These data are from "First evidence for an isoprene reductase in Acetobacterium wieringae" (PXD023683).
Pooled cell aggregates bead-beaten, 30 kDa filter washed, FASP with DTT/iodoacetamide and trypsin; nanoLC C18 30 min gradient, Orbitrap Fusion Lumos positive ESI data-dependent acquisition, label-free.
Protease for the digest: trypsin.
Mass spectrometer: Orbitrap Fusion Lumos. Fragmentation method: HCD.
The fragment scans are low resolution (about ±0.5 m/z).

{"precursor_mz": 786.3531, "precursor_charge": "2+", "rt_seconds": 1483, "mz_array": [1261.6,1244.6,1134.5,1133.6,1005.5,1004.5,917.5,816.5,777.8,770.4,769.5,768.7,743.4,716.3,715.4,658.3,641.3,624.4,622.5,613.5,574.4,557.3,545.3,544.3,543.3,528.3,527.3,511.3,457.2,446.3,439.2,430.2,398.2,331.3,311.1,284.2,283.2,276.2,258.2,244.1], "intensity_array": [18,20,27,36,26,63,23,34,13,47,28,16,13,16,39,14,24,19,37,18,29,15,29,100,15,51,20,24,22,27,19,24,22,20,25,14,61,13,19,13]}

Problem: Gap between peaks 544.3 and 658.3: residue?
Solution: A residue mass of 114.0, that of asparagine (N), matches the observed gap of 114.0.

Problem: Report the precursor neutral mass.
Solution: Neutral mass = 2 × (m/z − 1.00728) = 1570.692 Da.

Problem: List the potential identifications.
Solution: YFQESTTGNPNADK
Probability: 0.99

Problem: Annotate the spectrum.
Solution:
- y2-18, 244.1
- a2, 283.2
- b2, 311.1
- y4-17, 430.2
- b3, 439.2
- y5-17, 527.3
- y5, 544.3
- y5 M+1, 545.3
- y12-18^2, 622.5
- y6-17, 641.3
- y6, 658.3
- y7, 715.4
- y7 M+1, 716.3
- y8, 816.5
- y9, 917.5
- y10, 1004.5
- y10 M+1, 1005.5
- y11, 1133.6
- y11 M+1, 1134.5
- y12-17, 1244.6
- y12, 1261.6

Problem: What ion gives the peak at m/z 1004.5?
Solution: m/z 1004.5 = y10; the last 10 residues (STTGNPNADK), charge 1+.

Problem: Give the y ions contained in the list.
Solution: y5, y6, y7, y8, y9, y10, y11 and y12.

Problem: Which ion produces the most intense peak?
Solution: m/z 544.3 is identified as y5, representing the last 5 residues (PNADK), charge 1+.